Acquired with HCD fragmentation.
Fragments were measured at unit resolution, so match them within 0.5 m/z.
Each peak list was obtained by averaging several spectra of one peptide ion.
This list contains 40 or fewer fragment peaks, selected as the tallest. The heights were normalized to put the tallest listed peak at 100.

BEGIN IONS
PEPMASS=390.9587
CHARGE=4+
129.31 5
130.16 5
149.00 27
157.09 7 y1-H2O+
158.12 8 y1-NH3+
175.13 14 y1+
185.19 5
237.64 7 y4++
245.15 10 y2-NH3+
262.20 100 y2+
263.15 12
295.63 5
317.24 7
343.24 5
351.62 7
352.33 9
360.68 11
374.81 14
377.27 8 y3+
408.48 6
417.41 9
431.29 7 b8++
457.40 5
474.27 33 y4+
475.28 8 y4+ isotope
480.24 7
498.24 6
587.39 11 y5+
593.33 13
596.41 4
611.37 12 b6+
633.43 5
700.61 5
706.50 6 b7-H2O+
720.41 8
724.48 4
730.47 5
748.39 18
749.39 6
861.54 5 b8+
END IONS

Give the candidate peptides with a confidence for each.
1. IDGSHTLHIIPDSR: very strong

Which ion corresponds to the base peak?
You are looking at y2+ at m/z 262.20, which corresponds to the last 2 residues (SR), charge 1+.

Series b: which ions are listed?
b6 and b8.

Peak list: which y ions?
y1, y2, y3, y4 and y5.

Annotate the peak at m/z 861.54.
m/z 861.54, ion b8+, the first 8 residues (IDGSHTLH), charge 1+.